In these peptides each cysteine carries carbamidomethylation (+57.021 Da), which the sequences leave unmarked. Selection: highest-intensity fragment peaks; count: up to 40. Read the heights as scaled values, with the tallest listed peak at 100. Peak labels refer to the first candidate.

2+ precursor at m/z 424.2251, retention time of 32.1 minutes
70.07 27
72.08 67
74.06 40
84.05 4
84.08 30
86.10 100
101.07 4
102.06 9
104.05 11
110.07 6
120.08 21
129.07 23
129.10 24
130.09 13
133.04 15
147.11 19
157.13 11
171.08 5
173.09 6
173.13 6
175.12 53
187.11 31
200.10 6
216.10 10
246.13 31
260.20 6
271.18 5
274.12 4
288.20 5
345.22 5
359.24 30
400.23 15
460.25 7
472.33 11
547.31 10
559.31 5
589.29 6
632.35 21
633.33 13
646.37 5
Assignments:
mz,ion
175.12,y1 +R
288.20,y2 +I
359.24,y3 +A
472.33,y4 +L
632.35,y5 +C
216.10,b2 +TN
271.18,y2-NH3
74.06,a1
86.10,imm. L/I
133.04,imm. C(cam)
Sequence: TNCLAIR - very strong, 99%
Mods: only the fixed ones
Monoisotopic mass: 846.4382 Da

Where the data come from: Derived from Arabidopsis thaliana. Sample conditions: strain: Col-0; material: roots; treatment: naphthyl acetic acid; dose: 5 µM; time: 3 days after treatment (17 days growth); medium: 0.3x Murashige and Skoog, 1% sucrose, liquid; extract: anti-GFP co-immunoprecipitation of crosslinked microsomes. Digested with trypsin. Instrument: Q Exactive.